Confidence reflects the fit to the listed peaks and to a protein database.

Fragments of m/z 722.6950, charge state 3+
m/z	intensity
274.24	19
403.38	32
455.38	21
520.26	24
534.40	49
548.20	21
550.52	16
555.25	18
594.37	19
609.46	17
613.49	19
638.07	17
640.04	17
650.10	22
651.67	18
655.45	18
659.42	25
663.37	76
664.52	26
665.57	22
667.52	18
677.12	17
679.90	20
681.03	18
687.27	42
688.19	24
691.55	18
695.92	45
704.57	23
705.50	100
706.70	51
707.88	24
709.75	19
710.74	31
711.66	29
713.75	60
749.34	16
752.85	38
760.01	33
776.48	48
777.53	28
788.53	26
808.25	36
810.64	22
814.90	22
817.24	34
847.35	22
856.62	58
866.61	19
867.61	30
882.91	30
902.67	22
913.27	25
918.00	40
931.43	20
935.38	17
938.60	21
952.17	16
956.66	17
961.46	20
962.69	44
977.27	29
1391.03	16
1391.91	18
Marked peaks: 403.38 y3 +AQK(+57.02); 534.40 y4 +M; 663.37 y5 +E; 776.48 y6 +I; 962.69 y8 +DA; 555.25 y9^2 +F; 856.62 y15^2; 913.27 y16^2 +I; 977.27 y17^2 +Q; 455.38 b4; 613.49 b6 +GT; 956.66 b9 +LTE; 695.92 b13^2; 752.85 b14^2 +I; 817.24 b15^2 +E; 918.00 b17^2 +MA; 810.64 b8-NH3; 938.60 b9-H2O; 651.67 b12-H2O^2; 808.25 b15-H2O^2; 664.52 y5+i
Leading candidate: VNQIGTLTETFDAIEMAQK(+57.02)
Conf.: moderate, 65%
Other possibilities: VNQIGTLTETFDAIEM(+57.02)AQK (very low, 5%)
Positional isomers that this scan does not fully resolve.
Measured neutral mass: 2165.063 Da

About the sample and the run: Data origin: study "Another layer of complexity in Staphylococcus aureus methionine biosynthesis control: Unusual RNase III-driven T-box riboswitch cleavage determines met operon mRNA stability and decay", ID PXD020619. Organism of origin: Staphylococcus aureus subsp. aureus str. Newman. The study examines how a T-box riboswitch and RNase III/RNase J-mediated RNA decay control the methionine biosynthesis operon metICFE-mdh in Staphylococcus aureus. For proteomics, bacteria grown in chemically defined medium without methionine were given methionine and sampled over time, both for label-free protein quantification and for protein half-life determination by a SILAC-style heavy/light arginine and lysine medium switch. Sample details: strain: Newman; material: cells; medium: chemically defined medium without methionine; treatment: methionine addition after methionine deprivation; dose: 10 mM methionine; time: 60 min after methionine addition; method: Orbitrap Elite, label-free. The digest was prepared with trypsin. The spectra were recorded with CID fragmentation. Fragment masses are of low resolution, good to about 0.5 m/z.